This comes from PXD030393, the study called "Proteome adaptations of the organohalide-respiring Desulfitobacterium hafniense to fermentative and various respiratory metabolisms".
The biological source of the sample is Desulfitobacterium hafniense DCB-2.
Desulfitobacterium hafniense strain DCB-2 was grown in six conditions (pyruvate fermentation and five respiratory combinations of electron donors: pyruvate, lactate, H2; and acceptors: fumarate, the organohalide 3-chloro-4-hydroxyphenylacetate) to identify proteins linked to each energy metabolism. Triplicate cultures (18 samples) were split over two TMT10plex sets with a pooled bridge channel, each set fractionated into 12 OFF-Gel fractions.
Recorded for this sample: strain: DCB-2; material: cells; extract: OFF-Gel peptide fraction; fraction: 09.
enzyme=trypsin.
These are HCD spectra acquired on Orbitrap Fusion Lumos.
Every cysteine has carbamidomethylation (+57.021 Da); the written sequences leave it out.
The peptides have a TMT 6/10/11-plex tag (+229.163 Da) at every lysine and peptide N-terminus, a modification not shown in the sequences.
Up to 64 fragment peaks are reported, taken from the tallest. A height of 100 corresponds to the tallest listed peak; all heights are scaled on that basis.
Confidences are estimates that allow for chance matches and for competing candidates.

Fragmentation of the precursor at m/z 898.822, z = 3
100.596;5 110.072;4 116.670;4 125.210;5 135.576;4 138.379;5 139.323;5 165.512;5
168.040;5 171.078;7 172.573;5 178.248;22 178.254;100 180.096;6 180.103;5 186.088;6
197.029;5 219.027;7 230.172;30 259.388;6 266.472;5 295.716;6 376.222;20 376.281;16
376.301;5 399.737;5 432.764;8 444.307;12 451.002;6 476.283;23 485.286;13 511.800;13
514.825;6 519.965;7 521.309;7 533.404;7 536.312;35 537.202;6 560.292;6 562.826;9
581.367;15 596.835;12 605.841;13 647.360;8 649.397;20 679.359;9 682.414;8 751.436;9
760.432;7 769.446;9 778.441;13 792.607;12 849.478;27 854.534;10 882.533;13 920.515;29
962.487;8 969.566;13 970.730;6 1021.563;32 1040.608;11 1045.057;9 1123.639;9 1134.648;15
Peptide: LTHTSLSATSM[+15.9949]NALTAAELCK [secure, 99%]
Modifications: oxidation on M11 | Elemental formula: C108[13C]8H198N28[15N]2O38S2 | Calculated mass: 2693.4134 Da | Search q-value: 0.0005 | Protein: Uncharacterized protein (Dhaf_0623, B8FV43) | Position in protein: 168-188 | Protein's organism: Desulfitobacterium hafniense | Order taken from the database: L1-T2, T9-A13
Labelled peaks: 376.281 -> y1, 536.312 -> y2, 649.397 -> y3, 778.441 -> y4, 849.478 -> y5, 920.515 -> y6, 1021.563 -> y7, 1134.648 -> y8, 444.307 -> b2, 581.367 -> b3, 682.414 -> b4, 769.446 -> b5, 882.533 -> b6, 969.566 -> b7, 485.286 -> b7(2+), 1040.608 -> b8, 760.432 -> y4-18, 751.436 -> b5-18, 376.222 -> b5-18(2+), 432.764 -> b6-18(2+), 476.283 -> b7-18(2+), 511.800 -> b8-18(2+), 1123.639 -> b9-18, 605.841 -> b10-18(2+), 679.359 -> b11-18(2+), 854.534 -> a6, 186.088 -> int NA, 110.072 -> immonium H, 230.172 -> cleaved tag